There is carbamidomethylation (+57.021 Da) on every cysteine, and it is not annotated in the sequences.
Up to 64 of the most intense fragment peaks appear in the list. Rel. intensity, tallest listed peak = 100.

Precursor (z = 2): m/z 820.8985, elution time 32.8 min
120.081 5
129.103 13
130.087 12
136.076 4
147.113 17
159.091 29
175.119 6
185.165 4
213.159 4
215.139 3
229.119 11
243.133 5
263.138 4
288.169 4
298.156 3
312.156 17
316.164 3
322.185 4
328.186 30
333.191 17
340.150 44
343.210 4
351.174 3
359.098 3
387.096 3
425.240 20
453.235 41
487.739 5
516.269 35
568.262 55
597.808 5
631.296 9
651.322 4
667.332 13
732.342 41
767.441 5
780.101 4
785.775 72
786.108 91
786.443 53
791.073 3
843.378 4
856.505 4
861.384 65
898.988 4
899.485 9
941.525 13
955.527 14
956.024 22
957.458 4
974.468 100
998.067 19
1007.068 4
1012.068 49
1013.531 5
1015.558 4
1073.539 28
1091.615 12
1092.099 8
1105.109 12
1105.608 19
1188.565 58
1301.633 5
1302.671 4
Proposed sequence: [Gln->pyro-Glu]-QEVIDVLETDGHFR
Confidence in the match: 99%
Next best: none found
PTMs: cyclisation to pyroglutamate on the N-terminus; Formula: C72H109N19O25; Monoisotopic mass: 1639.7842 Da; Mass error: -1.1 ppm; Bonds covered: 10 of 13; Protein: Nucleobindin-1 (NUCB1, Q02818); Taxon: Homo sapiens; Precursor neutral mass: 1639.782 Da; Residues the ladder does not order: Q1-V3, G11-H12
Labelled peaks: 175.119 (y1), 322.185 (y2), 516.269 (y4), 631.296 (y5), 732.342 (y6), 861.384 (y7), 974.468 (y8), 487.739 (y8++), 1073.539 (y9), 1188.565 (y10), 651.322 (y11++), 340.150 (b3), 453.235 (b4), 568.262 (b5), 667.332 (b6), 843.378 (y7-H2O), 312.156 (a3), 425.240 (a4), 185.165 (internal VI-CO), 213.159 (internal VI), 215.139 (internal LE-CO), 229.119 (internal EV), 243.133 (internal LE), 328.186 (internal VID), 120.081 (imm(F))

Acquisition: The sample is from Homo sapiens. Conditions of this sample: run type: fraction series; strain: Hep3B; material: cells; health: hepatocellular carcinoma; method: Q Exactive, data-dependent LC-MS/MS; fraction: fraction 24. Fragmentation mode: HCD.